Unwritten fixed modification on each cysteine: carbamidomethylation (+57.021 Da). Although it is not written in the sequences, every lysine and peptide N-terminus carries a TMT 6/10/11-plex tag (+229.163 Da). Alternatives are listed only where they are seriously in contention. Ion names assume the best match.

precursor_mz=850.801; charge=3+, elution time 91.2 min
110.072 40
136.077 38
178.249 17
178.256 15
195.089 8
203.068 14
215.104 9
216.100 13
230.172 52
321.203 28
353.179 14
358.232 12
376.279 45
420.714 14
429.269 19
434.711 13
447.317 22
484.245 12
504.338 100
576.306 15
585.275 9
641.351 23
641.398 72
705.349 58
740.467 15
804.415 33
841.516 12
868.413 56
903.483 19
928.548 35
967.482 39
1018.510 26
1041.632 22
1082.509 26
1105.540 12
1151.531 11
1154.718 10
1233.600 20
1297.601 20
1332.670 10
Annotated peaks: 376.28 -> y1 +K, 447.32 -> y2 +A, 504.34 -> y3 +G, 641.40 -> y4 +H, 321.20 -> y4++, 740.47 -> y5 +V, 841.52 -> y6 +T, 928.55 -> y7 +S, 1041.63 -> y8 +L, 1154.72 -> y9 +I, 358.23 -> b1 +Q, 429.27 -> b2 +A, 576.31 -> b3 +M(ox), 705.35 -> b4 +E, 868.41 -> b5 +Y, 967.48 -> b6 +V, 1082.51 -> b7 +D, 1297.60 -> b9 +SQ, 641.35 -> b4-CH4SO, 804.42 -> b5-CH4SO, 903.48 -> b6-CH4SO, 1018.51 -> b7-CH4SO, 1105.54 -> b8-CH4SO, 1151.53 -> b8-H2O, 1233.60 -> b9-CH4SO, 1332.67 -> b10-CH4SO, 195.09 -> int. HG, 203.07 -> int. DS, 215.10 -> int. VD, 216.10 -> int. SQ, 110.07 -> immonium H, 136.08 -> immonium Y, 230.17 -> cleaved tag
First choice: QAM(ox)EYVDSQVILSTVHGAK (confidence 99%)
Chemical formula: C106[13C]8H186N26[15N]2O35S
Theoretical neutral mass: 2549.3565 Da
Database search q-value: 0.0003
Order not fixed by the main ion series: S8-Q9

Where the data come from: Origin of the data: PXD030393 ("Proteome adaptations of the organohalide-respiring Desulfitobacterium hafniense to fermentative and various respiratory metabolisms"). Sample organism: Desulfitobacterium hafniense DCB-2. The sample: strain: DCB-2; material: cells; extract: OFF-Gel peptide fraction; fraction: 05. Protein cleavage by trypsin. Instrument and fragmentation method: Orbitrap Fusion Lumos, HCD.